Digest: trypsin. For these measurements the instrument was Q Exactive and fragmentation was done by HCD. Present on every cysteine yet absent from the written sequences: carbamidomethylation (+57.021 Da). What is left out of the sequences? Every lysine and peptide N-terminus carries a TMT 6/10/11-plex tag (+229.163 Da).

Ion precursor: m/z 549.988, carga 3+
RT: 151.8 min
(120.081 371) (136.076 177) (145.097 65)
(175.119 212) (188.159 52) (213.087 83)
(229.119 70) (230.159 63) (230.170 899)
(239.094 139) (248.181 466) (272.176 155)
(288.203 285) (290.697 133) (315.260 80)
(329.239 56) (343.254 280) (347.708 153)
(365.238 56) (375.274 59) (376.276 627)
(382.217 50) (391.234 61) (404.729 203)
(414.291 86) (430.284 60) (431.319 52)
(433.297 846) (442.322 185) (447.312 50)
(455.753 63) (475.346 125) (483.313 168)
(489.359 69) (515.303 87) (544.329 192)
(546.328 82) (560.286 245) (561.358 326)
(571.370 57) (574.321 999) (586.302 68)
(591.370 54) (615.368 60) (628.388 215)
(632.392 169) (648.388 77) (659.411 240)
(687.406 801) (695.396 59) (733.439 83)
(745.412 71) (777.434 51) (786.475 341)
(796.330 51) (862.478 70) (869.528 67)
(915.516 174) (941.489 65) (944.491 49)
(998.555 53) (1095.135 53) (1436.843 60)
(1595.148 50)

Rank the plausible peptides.
LACIVETAQGK
Estimated confidence: 99%

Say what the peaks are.
| m/z | ion |
|---|---|
| 574.321 | b(3) |
| 230.170 | intact tag |
| 433.297 | y(2) |
| 687.406 | b(4) |
| 376.276 | y(1) |
| 786.475 | b(5) |
| 561.358 | y(3) |
| 343.254 | b(1) |
| 659.411 | a(4) |
| 544.329 | y(3)-NH3 |
| 915.516 | b(6) |
| 632.392 | y(4) |
| 414.291 | b(2) |
| 733.439 | y(5) |
| 546.328 | a(3) |
| 315.260 | a(1) |
| 862.478 | y(6) |
| 229.119 | int(VE) |
| 615.368 | y(4)-NH3 |
| 998.555 | b(7)-H2O |

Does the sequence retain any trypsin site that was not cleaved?
No site was missed.

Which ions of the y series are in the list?
y1, y2, y3, y4, y5 and y6.

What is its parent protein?
ATP-dependent RNA helicase DHX29 (DHX29, Q7Z478), residues 1243 to 1253.